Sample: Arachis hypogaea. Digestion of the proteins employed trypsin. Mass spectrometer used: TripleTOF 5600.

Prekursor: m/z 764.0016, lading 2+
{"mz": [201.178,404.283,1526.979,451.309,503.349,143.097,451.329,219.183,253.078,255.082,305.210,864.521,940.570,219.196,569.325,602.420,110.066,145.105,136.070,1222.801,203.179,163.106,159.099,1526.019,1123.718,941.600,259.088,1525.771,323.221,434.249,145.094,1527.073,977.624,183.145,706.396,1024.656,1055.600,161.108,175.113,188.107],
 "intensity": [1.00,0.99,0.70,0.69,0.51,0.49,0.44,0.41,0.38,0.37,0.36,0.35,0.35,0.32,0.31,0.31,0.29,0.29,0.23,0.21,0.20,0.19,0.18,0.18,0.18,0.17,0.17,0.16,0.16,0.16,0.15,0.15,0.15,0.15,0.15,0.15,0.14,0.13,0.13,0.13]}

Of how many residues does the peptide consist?
Residue count: 8.

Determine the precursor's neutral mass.
Applying (m/z − 1.00728) × 2 yields 1525.989 Da.

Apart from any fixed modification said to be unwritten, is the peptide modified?
Yes, the peptide bears an iTRAQ 8-plex tag on the N-terminus and an iTRAQ 8-plex tag on K8.

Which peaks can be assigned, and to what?
404.283	b1
503.349	b2
602.420	b3
864.521	b5
1123.718	y7
1526.979	precursor

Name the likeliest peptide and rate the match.
#1 [+304.2054]-VVVFDLVK[+304.2054] - very strong, 99%

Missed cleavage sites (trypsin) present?
Count: 0.

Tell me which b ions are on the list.
b1, b2, b3 and b5.

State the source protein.
Peptidase A1 domain-containing protein (Ahy_A06g027417, A0A445CNK3), residues 418 to 425.